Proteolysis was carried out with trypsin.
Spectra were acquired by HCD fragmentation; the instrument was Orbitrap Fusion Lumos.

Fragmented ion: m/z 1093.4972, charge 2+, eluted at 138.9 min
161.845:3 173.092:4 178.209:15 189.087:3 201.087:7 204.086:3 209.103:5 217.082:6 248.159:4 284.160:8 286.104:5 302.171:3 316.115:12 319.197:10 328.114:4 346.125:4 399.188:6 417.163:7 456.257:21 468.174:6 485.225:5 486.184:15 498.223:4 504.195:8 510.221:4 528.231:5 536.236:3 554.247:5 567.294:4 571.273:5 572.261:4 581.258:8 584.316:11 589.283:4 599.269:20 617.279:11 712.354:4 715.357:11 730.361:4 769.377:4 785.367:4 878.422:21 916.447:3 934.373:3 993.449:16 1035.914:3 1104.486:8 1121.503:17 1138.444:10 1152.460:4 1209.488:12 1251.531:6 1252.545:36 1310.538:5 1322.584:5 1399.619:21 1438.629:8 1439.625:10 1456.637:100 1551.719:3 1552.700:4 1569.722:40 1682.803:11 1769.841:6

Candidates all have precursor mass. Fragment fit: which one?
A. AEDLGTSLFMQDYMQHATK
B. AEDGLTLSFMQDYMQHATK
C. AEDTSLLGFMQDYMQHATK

Selected: C, AEDTSLLGFMQDYMQHATK. Matches among the b and y ions: 12 for A, 12 for B and 21 for C.

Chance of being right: 99%
Peak annotations:
a2: 173.09
int TS: 189.09
b2: 201.09
int HA: 209.10
int DT: 217.08
y2: 248.16
y3-17: 302.17
b3: 316.12
y3: 319.20
int EDT-18: 328.11
int EDT: 346.13
b4: 417.16
y4: 456.26
b5-18: 486.18
b5: 504.20
y5-17: 567.29
y5: 584.32
a6: 589.28
b6-18: 599.27
b6: 617.28
b7-18: 712.35
y6: 715.36
b7: 730.36
b8-18: 769.38
y13^2: 785.37
y7: 878.42
b9-18: 916.45
y8: 993.45
y9-17: 1104.49
y9: 1121.50
y10: 1252.55
y11: 1399.62
y12-18: 1438.63
y12-18 13C: 1439.63
y12: 1456.64
y13-18: 1551.72
y13-17: 1552.70
y13: 1569.72
y14: 1682.80
y15: 1769.84